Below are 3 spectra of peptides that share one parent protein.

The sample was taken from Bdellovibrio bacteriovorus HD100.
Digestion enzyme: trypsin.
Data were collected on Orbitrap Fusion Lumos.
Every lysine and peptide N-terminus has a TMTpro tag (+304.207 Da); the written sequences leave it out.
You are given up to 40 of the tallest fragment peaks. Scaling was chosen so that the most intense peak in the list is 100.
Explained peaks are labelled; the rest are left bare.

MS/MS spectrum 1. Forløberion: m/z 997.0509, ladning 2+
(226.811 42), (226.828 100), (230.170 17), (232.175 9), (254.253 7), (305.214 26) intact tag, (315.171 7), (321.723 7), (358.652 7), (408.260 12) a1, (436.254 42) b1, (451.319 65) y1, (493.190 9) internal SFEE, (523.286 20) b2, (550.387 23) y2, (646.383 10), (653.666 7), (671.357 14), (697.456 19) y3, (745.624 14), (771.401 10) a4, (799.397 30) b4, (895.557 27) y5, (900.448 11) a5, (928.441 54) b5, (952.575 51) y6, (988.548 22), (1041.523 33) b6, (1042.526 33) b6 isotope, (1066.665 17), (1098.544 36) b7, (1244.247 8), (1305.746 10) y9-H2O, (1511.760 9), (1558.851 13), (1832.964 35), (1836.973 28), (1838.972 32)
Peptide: MSFEELGPTFVK
Estimated confidence: 99%

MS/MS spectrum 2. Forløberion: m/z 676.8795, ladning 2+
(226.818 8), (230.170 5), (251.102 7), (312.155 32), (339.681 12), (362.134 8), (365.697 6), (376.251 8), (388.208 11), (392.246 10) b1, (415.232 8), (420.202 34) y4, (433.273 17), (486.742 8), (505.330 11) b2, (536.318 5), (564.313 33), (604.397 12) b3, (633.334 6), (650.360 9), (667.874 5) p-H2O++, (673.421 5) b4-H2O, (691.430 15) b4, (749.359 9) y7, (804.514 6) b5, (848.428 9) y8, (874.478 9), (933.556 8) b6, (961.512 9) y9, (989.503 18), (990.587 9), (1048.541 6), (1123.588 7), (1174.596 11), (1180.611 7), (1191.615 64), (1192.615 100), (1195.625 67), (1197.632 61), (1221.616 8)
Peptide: SIVSIEGMGR
Estimated confidence: 99%

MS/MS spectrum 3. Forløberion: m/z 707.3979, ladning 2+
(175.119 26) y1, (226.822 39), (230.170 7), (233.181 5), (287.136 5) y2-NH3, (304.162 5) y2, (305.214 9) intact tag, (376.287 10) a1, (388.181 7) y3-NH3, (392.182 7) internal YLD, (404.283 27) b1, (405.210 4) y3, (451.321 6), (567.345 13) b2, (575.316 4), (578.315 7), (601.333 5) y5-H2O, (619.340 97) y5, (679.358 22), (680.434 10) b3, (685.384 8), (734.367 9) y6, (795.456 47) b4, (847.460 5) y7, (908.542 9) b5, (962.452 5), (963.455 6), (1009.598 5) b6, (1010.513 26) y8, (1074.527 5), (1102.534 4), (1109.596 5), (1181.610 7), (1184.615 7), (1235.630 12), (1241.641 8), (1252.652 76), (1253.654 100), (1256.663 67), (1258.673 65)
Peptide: VYLDLTTER
Estimated confidence: 99%

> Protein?
Gene product involved in ubiquinone production (aarF, Q6MQN8).

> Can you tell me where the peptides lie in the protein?
MSFEELGPTFVK (18-29), VYLDLTTER (188-196), SIVSIEGMGR (361-370).

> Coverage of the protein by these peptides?
31 of 510 residues, which is 6%.